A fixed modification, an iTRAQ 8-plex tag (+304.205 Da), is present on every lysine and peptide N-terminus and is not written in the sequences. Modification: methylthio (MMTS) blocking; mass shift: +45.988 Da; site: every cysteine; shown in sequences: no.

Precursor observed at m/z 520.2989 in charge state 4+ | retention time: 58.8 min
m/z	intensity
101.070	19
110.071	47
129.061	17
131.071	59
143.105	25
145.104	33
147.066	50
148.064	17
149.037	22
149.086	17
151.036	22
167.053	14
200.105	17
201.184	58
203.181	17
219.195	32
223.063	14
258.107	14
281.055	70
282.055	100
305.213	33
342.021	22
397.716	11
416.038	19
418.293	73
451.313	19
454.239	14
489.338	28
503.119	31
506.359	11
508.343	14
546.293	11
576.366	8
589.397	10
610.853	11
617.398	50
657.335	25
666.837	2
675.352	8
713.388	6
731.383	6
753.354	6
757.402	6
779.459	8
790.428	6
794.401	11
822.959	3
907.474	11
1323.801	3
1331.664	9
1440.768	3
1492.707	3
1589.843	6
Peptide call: IAQLQEALLHCGK
P(correct): 0.99
Modifications: only the fixed ones
Calculated mass: 2077.1638 Da
Intensity explained: 34%
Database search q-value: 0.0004
Protein match: Microtubule-actin cross-linking factor 1, isoforms 6/7 (MACF1, O94854)
Neutral mass: 2077.166 Da
Residues whose order the peaks leave open: L4-E6, A7-L8
Annotation:
| m/z | ion |
|---|---|
| 451.313 | y1 |
| 508.343 | y2 |
| 657.335 | y3 |
| 794.401 | y4 |
| 907.474 | y5 |
| 454.239 | y5 2+ |
| 546.293 | y7 2+ |
| 731.383 | y10 2+ |
| 1589.843 | y11 |
| 418.293 | b1 |
| 489.338 | b2 |
| 617.398 | b3 |
| 1331.664 | y9-NH3 |
| 589.397 | a3 |
| 101.070 | imm. Q |
| 110.071 | imm. H |
| 305.213 | tag ion |

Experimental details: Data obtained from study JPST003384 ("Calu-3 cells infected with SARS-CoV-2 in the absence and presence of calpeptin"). The sample material stems from Homo sapiens. Experimental condition: strain: Calu-3; material: cells. Protein digestion was performed with trypsin. Instrument for these spectra: TripleTOF 5600.